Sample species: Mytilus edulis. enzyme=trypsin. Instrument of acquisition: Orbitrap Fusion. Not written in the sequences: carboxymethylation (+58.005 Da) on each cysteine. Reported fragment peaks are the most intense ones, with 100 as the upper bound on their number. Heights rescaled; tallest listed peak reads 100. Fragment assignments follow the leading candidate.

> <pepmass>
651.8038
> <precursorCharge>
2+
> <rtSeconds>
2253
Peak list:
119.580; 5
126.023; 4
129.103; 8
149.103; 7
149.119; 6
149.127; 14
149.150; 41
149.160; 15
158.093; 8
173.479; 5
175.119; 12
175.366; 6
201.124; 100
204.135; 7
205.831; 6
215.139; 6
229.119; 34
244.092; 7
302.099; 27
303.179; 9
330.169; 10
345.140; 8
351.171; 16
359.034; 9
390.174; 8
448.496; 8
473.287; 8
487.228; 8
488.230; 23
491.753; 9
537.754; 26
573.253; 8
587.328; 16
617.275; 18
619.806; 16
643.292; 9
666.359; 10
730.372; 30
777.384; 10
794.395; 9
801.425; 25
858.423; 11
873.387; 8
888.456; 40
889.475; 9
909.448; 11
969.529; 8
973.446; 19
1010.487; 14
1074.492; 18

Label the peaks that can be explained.
204.14 y2, 351.17 y3, 488.23 y4, 617.28 y5, 858.42 y7, 973.45 y8, 487.23 y8²⁺, 1074.49 y9, 537.75 y9²⁺, 229.12 b2, 330.17 b3, 573.25 b5, 129.10 y1-H2O, 666.36 y6-CH4SO, 909.45 y8-CH4SO, 201.12 a2, 619.81 precursor-CH4SO²⁺, 643.29 precursor-NH3²⁺, 215.14 LT internal, 244.09 DQ internal, 345.14 TDQ internal

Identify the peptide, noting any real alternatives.
DLTDQLEHM[Oxidation]GK [secure, 99%]

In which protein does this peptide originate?
Paramyosin (MEDL_24660, A0A8S3RM96), residues 128 to 138.

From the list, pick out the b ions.
b2, b3 and b5.

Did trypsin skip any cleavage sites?
Zero.